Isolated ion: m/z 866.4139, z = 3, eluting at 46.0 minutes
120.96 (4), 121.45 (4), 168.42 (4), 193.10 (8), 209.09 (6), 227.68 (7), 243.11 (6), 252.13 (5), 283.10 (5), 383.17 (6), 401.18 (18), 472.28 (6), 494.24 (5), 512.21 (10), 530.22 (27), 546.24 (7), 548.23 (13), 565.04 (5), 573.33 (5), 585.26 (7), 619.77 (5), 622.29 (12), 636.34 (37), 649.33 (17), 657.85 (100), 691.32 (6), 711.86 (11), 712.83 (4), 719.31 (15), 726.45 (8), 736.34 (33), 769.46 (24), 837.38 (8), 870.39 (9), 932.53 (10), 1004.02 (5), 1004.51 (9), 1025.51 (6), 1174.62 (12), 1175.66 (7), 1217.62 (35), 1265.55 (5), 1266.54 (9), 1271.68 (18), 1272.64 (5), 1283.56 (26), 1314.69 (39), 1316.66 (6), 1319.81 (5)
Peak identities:
y4 472.28
y5 573.33
y7 769.46
y8 932.53
y11 1217.62
y12 1314.69
y12++ 657.85
y20++ 1025.51
b5 548.23
b9 870.39
b13 1283.56
y12-NH3++ 649.33
b2-H2O 209.09
b5-H2O 530.22
b13-H2O 1265.55
b13-NH3 1266.54
NQ internal 243.11
PPG internal 252.13
PPGM internal 383.17
PPGMY internal 546.24
Hits:
- EPGYTPPGAGNQNPPGMYPVTGPK[+43.0058]K 40%
Neutral mass: 2596.220 Da

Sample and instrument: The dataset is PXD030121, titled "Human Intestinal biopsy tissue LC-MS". Species: Homo sapiens. Experimental condition: material: colon biopsy tissue; clinical group: severe ulcerative colitis; treatment: none (no infliximab history). Proteolysis: trypsin. The instrument in this experiment was Orbitrap Exploris 480; ions were fragmented by HCD.